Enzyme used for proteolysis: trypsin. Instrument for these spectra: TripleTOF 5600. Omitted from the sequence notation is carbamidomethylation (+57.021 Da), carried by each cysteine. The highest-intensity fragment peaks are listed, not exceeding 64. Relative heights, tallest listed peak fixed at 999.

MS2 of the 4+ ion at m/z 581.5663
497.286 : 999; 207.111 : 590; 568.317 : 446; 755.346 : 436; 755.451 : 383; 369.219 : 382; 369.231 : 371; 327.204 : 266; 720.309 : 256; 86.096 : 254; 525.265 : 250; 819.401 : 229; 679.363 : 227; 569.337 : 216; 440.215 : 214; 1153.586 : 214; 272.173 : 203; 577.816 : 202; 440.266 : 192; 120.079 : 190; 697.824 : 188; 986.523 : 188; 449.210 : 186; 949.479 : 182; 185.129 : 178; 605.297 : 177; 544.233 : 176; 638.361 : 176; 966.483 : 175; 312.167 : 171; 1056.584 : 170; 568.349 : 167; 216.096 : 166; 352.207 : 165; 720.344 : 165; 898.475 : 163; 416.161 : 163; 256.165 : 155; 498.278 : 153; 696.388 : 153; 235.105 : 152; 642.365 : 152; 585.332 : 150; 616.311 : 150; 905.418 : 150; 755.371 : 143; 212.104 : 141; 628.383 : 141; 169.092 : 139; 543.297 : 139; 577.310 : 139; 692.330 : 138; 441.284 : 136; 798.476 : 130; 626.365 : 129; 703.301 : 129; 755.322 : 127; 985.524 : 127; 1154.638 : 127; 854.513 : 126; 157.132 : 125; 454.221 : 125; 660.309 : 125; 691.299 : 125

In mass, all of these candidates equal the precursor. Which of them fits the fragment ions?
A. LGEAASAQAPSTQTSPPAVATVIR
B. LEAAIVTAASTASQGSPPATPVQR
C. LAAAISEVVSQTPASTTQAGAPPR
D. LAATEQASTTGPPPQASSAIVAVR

C.

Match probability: 99%
Interpreted peaks: 86.096: immonium L/I, 157.132: a(2), 185.129: b(2), 256.165: b(3), 272.173: y(2), 327.204: b(4), 369.219: y(3), 440.266: y(4), 497.286: y(5), 568.317: y(6), 577.310: y(12)^2, 638.361: b(7)-H2O, 679.363: y(7)-NH3, 696.388: y(7), 854.513: b(9), 898.475: y(9), 985.524: y(10), 1153.586: y(12)